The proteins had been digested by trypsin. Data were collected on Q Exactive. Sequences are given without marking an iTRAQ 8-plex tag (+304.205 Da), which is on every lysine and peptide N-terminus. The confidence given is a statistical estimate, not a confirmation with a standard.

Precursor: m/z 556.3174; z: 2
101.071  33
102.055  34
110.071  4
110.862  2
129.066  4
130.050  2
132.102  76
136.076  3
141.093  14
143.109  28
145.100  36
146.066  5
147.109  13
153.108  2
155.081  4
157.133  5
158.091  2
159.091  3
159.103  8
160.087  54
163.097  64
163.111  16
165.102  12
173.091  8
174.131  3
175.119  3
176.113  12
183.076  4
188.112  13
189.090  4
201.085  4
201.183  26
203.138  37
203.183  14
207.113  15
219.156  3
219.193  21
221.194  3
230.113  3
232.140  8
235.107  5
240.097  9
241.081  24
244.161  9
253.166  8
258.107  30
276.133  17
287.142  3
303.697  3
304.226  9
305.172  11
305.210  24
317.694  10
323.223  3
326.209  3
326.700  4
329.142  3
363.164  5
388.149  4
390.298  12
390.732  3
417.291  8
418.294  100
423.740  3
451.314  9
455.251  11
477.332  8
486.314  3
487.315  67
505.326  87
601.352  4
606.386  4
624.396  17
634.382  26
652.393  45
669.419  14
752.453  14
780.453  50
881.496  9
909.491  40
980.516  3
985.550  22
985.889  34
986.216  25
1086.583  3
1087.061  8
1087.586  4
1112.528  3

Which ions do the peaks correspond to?
132.10 → y1
203.14 → y2
418.29 → b1
505.33 → b2
652.39 → b3
780.45 → b4
909.49 → b5
980.52 → b6
487.32 → b2-H2O
634.38 → b3-H2O
390.30 → a1
477.33 → a2
624.40 → a3
752.45 → a4
881.50 → a5
329.14 → internal QEA
363.16 → internal SFQ
101.07 → imm(Q)
102.06 → imm(E)
305.21 → tag ion

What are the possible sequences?
#1 LSFQEAL	98%

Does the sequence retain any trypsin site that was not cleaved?
Missed sites: 0.

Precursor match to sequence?
Taking 556.3187 as the calculated m/z, the error equals -2.3 ppm.

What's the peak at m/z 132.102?
The peak at m/z 132.102 is assigned to y1, which represents the last residue (L), charge 1+.

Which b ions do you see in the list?
b1, b2, b3, b4, b5 and b6.